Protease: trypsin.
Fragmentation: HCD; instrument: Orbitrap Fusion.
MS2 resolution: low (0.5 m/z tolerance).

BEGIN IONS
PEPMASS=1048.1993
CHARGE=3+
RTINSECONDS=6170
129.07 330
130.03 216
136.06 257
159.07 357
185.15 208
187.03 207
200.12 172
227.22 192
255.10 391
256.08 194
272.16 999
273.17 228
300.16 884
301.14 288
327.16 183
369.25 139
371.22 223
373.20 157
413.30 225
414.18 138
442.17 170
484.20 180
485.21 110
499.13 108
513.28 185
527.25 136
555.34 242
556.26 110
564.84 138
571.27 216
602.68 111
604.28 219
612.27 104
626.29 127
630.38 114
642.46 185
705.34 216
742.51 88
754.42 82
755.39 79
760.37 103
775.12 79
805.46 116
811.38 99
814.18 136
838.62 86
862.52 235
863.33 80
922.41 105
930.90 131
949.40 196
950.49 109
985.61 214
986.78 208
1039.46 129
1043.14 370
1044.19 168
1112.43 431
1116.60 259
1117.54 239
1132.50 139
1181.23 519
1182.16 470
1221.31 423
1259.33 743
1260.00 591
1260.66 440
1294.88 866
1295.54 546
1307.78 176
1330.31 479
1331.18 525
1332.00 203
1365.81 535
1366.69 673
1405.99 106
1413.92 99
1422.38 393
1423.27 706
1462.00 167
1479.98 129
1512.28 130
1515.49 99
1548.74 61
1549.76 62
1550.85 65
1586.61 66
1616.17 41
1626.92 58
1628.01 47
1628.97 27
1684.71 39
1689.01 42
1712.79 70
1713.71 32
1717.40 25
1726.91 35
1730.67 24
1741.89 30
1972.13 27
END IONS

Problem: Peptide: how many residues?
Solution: Residues: 26.

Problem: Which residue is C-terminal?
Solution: K = lysine.

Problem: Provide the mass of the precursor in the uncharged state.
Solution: 3141.576 Da, obtained as 3 × (m/z − 1.00728).

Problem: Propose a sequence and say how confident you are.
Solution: WLLAAAGVEFDEQYIETREQYEQLLK (almost certain, 99%)

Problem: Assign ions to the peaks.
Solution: 129.07 y1-H2O; 136.06 imm. Y; 159.07 imm. W; 272.16 a2; 300.16 b2; 373.20 y3; 413.30 b3; 484.20 b4; 527.25 a5; 555.34 b5; 556.26 b5 M+1; 626.29 b6; 630.38 y5; 754.42 a8; 985.61 y15²⁺; 1043.14 y16²⁺; 1116.60 y17²⁺; 1181.23 y18²⁺; 1259.33 y20²⁺; 1294.88 y21²⁺; 1307.78 y10; 1330.31 y22²⁺; 1365.81 y23²⁺; 1422.38 y24²⁺; 1689.01 b15-H2O; 1712.79 y13; 1713.71 y13 M+1